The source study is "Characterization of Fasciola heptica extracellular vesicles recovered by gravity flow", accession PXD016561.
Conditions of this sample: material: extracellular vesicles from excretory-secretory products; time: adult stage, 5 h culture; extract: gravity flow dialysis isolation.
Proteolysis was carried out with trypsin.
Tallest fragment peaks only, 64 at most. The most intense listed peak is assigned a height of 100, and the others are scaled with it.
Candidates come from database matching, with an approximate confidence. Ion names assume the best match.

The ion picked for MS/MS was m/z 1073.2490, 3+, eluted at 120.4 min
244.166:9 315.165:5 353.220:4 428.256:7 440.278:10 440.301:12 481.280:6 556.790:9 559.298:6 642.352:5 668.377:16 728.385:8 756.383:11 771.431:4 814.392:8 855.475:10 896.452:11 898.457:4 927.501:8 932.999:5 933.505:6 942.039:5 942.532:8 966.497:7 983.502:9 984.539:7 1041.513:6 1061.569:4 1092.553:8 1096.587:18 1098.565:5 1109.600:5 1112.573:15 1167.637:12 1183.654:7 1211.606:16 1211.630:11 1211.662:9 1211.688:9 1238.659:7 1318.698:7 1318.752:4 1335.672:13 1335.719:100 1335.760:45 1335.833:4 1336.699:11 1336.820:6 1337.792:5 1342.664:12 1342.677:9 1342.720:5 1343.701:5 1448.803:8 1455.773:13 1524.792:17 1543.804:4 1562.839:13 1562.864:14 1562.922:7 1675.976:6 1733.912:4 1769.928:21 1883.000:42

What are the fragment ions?
1335.719 = y13+; 1883.000 = b17+; 1769.928 = b16+; 1096.587 = y10+; 1524.792 = b14-H2O+; 668.377 = y13++; 1112.573 = b10+; 1562.864 = y15+; 1455.773 = b13+; 1167.637 = y11+; 1211.630 = b11+; 756.383 = y7+; 556.790 = b10++; 244.166 = y2+; 1342.677 = b12+; 983.502 = y9+; 927.501 = b8+; 814.392 = b7+; 1448.803 = y14+; 728.385 = b13++; 1318.698 = y13-NH3+; 966.497 = y9-NH3+; 1238.659 = y12+; 481.280 = int. PAAIQ; 933.505 = b17-NH3++; 1041.513 = b9+; 1109.600 = b21-NH3++; 642.352 = y6+; 315.165 = int. SLN; 932.999 = b17-H2O++; 1061.569 = b20++; 353.220 = int. LPAA; 1543.804 = y29-H2O++

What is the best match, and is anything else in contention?
LREATNELNAVMLSLNLPAAIQVNSDPVPK
Certainty: 99%
Not ruled out: none found

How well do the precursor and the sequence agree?
We calculate m/z 1073.2465, so the error is +2.3 ppm.

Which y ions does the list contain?
y2, y6, y7, y9, y10, y11, y12, y13, y14 and y15.

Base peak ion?
Assignment for m/z 1335.719: y13+, i.e. the last 13 residues (PAAIQVNSDPVPK), charge 1+.

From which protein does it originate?
Programmed cell death 6-interacting protein (D915_006038, A0A4E0RX62), residues 318 to 347.